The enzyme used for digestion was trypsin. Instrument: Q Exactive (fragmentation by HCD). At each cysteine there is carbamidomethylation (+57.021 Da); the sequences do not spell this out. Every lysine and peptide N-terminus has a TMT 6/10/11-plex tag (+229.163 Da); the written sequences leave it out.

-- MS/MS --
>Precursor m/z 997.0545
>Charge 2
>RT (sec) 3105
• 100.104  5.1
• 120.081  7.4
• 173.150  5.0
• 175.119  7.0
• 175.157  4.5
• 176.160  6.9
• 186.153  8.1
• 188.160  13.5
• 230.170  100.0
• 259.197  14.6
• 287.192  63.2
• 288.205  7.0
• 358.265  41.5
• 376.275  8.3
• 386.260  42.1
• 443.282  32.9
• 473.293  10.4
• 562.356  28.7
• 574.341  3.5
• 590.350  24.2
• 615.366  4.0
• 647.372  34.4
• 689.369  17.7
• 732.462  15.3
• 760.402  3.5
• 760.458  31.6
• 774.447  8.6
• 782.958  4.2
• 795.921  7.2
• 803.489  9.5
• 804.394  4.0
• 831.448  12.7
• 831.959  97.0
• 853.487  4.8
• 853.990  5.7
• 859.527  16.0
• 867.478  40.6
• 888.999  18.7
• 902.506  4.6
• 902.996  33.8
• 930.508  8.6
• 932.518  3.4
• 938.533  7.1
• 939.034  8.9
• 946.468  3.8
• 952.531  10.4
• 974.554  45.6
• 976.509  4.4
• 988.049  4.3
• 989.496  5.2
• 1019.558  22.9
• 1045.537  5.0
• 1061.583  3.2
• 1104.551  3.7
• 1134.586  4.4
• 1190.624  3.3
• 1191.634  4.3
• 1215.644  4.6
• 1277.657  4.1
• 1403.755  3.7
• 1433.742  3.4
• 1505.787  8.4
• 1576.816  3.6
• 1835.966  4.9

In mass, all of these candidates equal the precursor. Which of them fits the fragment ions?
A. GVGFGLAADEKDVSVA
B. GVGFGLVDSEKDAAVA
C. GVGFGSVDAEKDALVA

Choose B, GVGFGLVDSEKDAAVA. Matched b and y ions by option: 9 for A, 20 for B and 9 for C.

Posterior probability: 0.99
Explained peaks: 120.081 imm F; 230.170 cleaved tag; 259.197 a1; 287.192 b1; 358.265 a2; 386.260 b2; 443.282 b3; 473.293 internal KD; 562.356 a4; 574.341 internal SEK; 590.350 b4; 615.366 internal KDAA; 647.372 b5; 689.369 internal DSEK; 732.462 a6; 760.458 b6; 774.447 b11(2+); 795.921 y14-NH3(2+); 803.489 y6; 831.959 b12(2+); 859.527 b7; 867.478 b13(2+); 902.996 b14(2+); 932.518 y7; 952.531 b15(2+); 974.554 b8; 988.049 prec-H2O(2+); 1019.558 y8; 1061.583 b9; 1134.586 y9; 1190.624 b10; 1191.634 b10 iso1; 1215.644 y10-H2O; 1403.755 y12